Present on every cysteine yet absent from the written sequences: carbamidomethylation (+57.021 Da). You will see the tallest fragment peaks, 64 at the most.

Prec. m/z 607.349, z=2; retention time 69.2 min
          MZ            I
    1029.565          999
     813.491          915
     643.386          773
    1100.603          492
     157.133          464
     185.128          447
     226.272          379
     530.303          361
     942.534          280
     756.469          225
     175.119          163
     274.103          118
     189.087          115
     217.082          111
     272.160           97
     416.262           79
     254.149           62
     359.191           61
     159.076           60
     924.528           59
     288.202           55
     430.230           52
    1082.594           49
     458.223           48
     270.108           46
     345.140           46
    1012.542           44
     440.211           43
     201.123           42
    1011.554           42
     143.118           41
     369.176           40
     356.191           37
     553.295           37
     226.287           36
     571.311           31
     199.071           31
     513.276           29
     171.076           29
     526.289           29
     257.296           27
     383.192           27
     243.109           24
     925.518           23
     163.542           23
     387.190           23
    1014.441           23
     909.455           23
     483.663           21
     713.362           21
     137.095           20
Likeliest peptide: IASEGILNQIR
Confidence in the match: 0.99
Modifications: none
Chemical formula: C52H92N16O17
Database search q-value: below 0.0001
From protein: Large ribosomal subunit protein bL9c (CHLRE_12g556050v5, A0A2K3D5T7)
Location: 74-84
Organism: Chlamydomonas reinhardtii
Precursor neutral mass: 1212.683 Da
Peak assignments:
y1	175.119
y2	288.202
y3	416.262
y4	530.303
y5	643.386
y6	756.469
y7	813.491
y8	942.534
y9	1029.565
y10	1100.603
b2	185.128
b3	272.160
b5	458.223
b6	571.311
y4-NH3	513.276
y8-H2O	924.528
y9-H2O	1011.554
y9-NH3	1012.542
y10-H2O	1082.594
b3-H2O	254.149
b4-H2O	383.192
b5-H2O	440.211
b6-H2O	553.295
a2	157.133
a5	430.230
int AS	159.076
int SE-CO	189.087
int SE-H2O	199.071
int SE	217.082
int NQ	243.109
int SEG	274.103
int ASEG	345.140
int LNQ	356.191

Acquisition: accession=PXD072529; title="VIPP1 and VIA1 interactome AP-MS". The study covers Synechocystis sp. PCC 6803 and Chlamydomonas reinhardtii. Digitonin lysis, anti-VIPP1 (Protein A Dynabeads) or anti-FLAG M2 immunoprecipitation, SDS-PAGE, in-gel reduction, alkylation and trypsin digestion; nano-LC C18 with Orbitrap Exploris 480 FAIMS DDA or Orbitrap Astral DIA. Conditions of this sample: extract: co-immunoprecipitation eluate, in-gel trypsin digest. Proteolytic enzyme: trypsin. The technique used to fragment the peptides was HCD.